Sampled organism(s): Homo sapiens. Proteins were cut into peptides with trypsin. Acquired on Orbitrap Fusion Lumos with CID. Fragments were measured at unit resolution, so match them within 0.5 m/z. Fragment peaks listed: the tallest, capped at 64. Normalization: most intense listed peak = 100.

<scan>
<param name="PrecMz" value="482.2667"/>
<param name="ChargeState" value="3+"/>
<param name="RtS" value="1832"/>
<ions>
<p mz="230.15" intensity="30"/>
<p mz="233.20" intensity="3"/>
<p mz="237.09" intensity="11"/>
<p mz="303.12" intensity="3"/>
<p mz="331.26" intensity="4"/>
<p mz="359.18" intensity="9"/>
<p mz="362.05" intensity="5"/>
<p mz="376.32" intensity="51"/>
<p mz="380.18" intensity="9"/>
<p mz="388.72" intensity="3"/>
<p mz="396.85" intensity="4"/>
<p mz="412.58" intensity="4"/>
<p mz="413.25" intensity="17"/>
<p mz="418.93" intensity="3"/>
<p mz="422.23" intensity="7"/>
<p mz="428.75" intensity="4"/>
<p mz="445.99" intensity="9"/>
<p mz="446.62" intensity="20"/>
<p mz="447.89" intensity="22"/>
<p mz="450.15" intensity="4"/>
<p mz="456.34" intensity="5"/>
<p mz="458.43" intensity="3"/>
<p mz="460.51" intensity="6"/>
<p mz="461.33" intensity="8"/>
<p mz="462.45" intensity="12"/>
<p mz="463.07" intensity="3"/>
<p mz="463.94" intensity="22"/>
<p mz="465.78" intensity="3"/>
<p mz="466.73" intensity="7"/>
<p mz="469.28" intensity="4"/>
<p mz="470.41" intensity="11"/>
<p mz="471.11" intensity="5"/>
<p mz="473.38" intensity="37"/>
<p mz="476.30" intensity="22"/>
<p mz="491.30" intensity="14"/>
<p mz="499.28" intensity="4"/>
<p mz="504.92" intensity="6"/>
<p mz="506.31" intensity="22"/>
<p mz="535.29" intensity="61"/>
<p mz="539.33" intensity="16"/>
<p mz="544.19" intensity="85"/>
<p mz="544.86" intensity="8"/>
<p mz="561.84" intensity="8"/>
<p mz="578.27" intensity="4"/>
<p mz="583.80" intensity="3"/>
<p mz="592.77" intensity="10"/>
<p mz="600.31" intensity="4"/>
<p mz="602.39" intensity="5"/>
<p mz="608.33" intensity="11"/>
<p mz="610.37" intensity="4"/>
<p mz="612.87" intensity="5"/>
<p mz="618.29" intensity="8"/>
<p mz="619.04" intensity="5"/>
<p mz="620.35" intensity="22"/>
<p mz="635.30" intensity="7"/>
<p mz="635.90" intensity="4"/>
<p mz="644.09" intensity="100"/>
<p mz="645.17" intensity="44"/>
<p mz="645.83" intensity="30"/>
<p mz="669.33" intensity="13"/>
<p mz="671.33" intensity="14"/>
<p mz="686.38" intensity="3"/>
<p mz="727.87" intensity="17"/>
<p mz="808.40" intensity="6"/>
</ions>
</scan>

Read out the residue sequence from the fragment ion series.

The neutral mass calculated from the precursor m/z 482.2667 and charge 3+ is 1443.778 Da.

y series, read from the C-terminus, beginning at water plus a proton (19.018):
y1 376.32: +357.30 = K(+229.16)
y2 491.30: +114.98 = D
y3 620.35: +129.05 = E
Step from the final y ion to the whole peptide (MH+): 824.44 = an unresolved gap

b fragments, read from the N-terminus, starting with one proton (1.007):
b1 359.18: +358.17 = E with the terminal +229.16
b2 506.31: +147.13 = F
b3 669.33: +163.02 = Y

Across the two ladders, b 669.33 to the complement of y 620.35: 156.11 = R

Calculated mass 1443.776 Da; matched peptide (+229.16)-EFYREDK(+229.16).

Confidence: high
Annotation: 331.26 is a1; 359.18 is b1; 376.32 is y1; 388.72 is y4 2+; 413.25 is b4 2+; 470.41 is y5 2+; 476.30 is parent-H2O 3+; 491.30 is y2; 506.31 is b2; 535.29 is b6 2+; 544.19 is y6 2+; 620.35 is y3; 669.33 is b3